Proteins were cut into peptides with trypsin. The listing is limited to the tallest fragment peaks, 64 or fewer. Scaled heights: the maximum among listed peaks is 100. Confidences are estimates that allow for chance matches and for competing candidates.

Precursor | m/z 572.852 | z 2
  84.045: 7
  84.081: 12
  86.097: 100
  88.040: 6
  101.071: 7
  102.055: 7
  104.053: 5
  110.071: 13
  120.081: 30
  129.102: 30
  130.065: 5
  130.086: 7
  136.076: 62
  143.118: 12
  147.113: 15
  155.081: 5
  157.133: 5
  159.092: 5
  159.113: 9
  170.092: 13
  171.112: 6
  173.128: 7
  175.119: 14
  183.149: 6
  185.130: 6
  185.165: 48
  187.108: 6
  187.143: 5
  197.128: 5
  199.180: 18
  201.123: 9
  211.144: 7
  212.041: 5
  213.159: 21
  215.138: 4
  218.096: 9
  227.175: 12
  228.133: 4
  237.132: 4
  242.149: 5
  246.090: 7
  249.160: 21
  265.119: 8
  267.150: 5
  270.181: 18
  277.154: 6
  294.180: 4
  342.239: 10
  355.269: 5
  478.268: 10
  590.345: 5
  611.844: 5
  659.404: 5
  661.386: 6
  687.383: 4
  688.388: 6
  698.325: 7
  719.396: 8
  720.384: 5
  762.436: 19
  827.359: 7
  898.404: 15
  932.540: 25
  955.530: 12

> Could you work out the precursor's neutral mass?
Subtract 1.00728 from the m/z and multiply the result by 2: 1143.689 Da.

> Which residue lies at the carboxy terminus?
Lysine (K).

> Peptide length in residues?
12 amino acid residues.

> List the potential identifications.
1. VLGITATGATLK, probability 0.99

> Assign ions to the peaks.
147.113,y(1)
590.345,y(6)
661.386,y(7)
762.436,y(8)
932.540,y(10)
213.159,b(2)
270.181,b(3)
129.102,y(1)-H2O
130.086,y(1)-NH3
185.165,a(2)
84.081,immonium K-NH3
86.097,immonium L/I

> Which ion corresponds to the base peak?
You are looking at immonium L/I at m/z 86.097, which corresponds to the immonium ion of leucine or isoleucine.